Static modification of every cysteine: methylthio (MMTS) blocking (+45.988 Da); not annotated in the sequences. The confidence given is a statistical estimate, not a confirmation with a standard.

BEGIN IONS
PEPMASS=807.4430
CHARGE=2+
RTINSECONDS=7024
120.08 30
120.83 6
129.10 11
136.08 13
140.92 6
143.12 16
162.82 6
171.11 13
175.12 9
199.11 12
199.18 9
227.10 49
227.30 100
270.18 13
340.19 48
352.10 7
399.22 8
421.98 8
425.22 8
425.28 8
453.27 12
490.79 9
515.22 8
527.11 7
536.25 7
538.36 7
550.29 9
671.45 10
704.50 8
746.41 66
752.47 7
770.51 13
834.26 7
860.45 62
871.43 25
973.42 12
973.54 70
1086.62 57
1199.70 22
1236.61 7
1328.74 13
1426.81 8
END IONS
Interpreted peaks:
- y1, 175.12
- y4, 550.29
- y6, 746.41
- y7, 860.45
- y8, 973.54
- y9, 1086.62
- y10, 1199.70
- y11, 1328.74
- internal PEL, 340.19
- internal PELL, 453.27
Best hit: TSPELLLNPVLICR (0.99)
Elemental formula: C71H124N18O20S2
Mass error: +2.1 ppm
Bond coverage: 8 of 13
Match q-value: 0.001

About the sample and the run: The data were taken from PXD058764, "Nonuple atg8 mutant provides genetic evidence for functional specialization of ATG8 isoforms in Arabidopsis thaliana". The sample was obtained from Arabidopsis thaliana. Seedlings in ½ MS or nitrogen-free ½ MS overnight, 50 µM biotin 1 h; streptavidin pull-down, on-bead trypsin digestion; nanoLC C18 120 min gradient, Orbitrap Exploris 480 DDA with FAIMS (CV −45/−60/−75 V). Sample details: strain: Col-0; material: seedlings, 7-day-old; extract: streptavidin pull-down of biotinylated proteins, on-bead trypsin digest. Protease used: trypsin. The mass spectrometer used was Orbitrap Exploris 480, with HCD as the fragmentation method.